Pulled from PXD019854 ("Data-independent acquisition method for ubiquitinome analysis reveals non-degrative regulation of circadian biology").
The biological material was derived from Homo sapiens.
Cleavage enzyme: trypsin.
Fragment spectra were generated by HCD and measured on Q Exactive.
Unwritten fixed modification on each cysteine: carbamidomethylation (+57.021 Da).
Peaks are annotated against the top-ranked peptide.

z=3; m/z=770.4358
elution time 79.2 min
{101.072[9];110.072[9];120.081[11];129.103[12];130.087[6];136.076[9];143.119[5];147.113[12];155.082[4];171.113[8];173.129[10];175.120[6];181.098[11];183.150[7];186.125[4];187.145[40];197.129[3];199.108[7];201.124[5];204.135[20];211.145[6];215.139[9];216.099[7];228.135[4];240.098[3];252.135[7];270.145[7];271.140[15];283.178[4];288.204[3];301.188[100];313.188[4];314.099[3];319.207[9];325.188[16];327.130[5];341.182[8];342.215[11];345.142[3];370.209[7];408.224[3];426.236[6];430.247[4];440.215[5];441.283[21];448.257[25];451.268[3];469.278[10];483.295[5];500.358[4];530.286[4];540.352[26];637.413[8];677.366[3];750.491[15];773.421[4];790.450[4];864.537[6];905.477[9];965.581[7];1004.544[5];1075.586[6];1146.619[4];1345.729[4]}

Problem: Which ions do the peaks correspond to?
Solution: 301.188 [y3] | 187.145 [internal TL-CO] | 540.352 [b4] | 448.257 [y4] | 441.283 [b3] | 204.135 [y2] | 325.188 [b2-NH3] | 750.491 [b6] | 147.113 [y1] | 129.103 [y1-H2O] | 181.098 [internal TP-H2O] | 120.081 [immonium F] | 342.215 [b2] | 101.072 [immonium Q] | 319.207 [b5²⁺] | 215.139 [internal TL] | 905.477 [y8] | 171.113 [internal AV] | 341.182 [internal PTAA] | 183.150 [internal PI-CO] | 252.135 [internal PTA-H2O] | 199.108 [internal TP] | 216.099 [internal NT] | 270.145 [internal PTA] | 965.581 [b8] | 211.145 [internal PI] | 130.087 [y1-NH3] | 864.537 [b7] | 426.236 [internal PINT] | 1075.586 [y10] | 1004.544 [y9] | 327.130 [internal DQT-H2O] | 483.295 [b8²⁺] | 143.119 [internal AV-CO] | 1146.619 [y11] | 228.135 [internal IN] | 430.247 [y4-H2O] | 283.178 [y3-H2O] | 155.082 [internal PG] | 773.421 [y7-NH3] | 186.125 [y2-H2O] | 790.450 [y7] | 345.142 [internal DQT] | 197.129 [internal VP]

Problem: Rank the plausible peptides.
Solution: VK(+114.04)VVPINTPTAAVDQTLFPGK [almost certain]